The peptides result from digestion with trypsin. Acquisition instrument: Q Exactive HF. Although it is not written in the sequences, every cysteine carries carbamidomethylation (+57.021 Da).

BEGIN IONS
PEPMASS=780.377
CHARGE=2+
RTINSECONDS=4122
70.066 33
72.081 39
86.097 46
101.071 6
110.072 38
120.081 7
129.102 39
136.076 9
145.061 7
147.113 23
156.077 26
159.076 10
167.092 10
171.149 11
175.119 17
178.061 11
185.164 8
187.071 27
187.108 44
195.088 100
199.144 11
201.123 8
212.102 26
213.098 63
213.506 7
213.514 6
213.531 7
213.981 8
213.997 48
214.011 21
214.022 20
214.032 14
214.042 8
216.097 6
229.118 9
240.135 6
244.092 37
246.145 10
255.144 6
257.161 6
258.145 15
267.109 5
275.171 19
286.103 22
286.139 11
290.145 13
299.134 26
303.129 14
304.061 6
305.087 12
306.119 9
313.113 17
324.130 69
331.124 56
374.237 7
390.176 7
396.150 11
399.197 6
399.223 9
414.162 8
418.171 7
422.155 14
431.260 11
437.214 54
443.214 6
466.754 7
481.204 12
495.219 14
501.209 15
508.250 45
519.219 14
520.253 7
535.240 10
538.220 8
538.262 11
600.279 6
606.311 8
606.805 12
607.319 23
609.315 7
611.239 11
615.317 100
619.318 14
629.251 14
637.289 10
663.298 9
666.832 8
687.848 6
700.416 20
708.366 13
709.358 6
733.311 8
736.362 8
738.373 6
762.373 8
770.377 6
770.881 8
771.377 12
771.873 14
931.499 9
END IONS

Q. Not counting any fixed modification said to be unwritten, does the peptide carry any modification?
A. Nope.

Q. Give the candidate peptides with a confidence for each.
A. {"DAGSPNSPQVVAFDR": 0.99}

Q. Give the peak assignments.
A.
imm(P): 70.066
imm(V): 72.081
imm(Q): 101.071
imm(F): 120.081
a2: 159.076
y1: 175.119
b2: 187.071
a3: 216.097
b3: 244.092
y2: 290.145
int. SPN: 299.134
a4: 303.129
b4-H2O: 313.113
b4: 331.124
y3: 437.214
y4: 508.250
y11-H2O 2+: 606.311
y11-NH3 2+: 606.805
y5: 607.319
b7-H2O: 611.239
y11 2+: 615.317
b7: 629.251
parent-H2O 2+: 771.377
parent-H2O 2+ 13C: 771.873
y8: 931.499

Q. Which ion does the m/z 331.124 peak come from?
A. The identity of the m/z 331.124 peak is b4: the first 4 residues (DAGS), charge 1+.

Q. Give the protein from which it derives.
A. Enhancer of mRNA-decapping protein 4 (CNAG_04954, J9VR72), residues 642 to 656.